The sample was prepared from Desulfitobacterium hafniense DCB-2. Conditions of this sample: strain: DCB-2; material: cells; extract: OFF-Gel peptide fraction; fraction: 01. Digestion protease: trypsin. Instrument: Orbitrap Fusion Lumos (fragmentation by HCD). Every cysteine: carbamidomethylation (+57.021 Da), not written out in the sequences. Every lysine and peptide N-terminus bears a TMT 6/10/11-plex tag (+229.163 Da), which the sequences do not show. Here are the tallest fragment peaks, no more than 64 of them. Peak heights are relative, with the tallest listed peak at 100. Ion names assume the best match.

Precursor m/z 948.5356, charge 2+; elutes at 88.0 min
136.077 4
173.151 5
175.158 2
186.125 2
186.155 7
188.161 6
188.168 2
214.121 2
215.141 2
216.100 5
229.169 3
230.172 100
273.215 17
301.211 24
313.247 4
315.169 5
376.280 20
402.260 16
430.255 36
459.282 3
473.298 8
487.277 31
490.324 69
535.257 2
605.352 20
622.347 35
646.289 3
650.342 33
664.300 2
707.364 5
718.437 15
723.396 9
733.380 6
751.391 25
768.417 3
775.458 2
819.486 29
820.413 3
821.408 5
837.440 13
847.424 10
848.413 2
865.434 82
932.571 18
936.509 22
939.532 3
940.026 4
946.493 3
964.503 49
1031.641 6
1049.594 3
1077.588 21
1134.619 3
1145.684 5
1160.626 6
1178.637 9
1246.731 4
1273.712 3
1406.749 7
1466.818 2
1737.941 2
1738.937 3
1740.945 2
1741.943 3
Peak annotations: 230.172: intact tag; 865.434: b6; 490.324: y2; 964.503: b7; 430.255: b2; 622.347: a4; 650.342: b4; 487.277: b3; 819.486: y5; 751.391: b5; 301.211: b1; 936.509: a7; 1077.588: b8; 605.352: y3; 376.280: y1; 932.571: y6; 273.215: a1; 402.260: a2; 718.437: y4; 837.440: a6; 847.424: b6-H2O; 1178.637: b9; 723.396: a5; 473.298: y2-NH3; 1406.749: b11; 1160.626: b9-H2O; 1031.641: y7; 733.380: b5-H2O; 216.100: int TN; 1145.684: y8; 315.169: int TNV; 1246.731: y9; 940.026: prec-NH3^2; 136.077: Imm-Y; 459.282: a3; 1049.594: a8; 939.532: prec-H2O^2; 946.493: b7-H2O; 1273.712: b10-H2O; 848.413: b6-NH3; 1466.818: y11; 215.141: int IT; 186.125: int NV-CO; 214.121: int NV
Proposed peptide: AEGYTNVITLDNK (very high, 99%)
Modified residues: only the fixed ones | Theoretical neutral mass: 1895.0406 Da | Matched intensity: 92% | Bonds covered: 12 of 12 | Organism: Desulfitobacterium hafniense | Precursor neutral mass: 1895.057 Da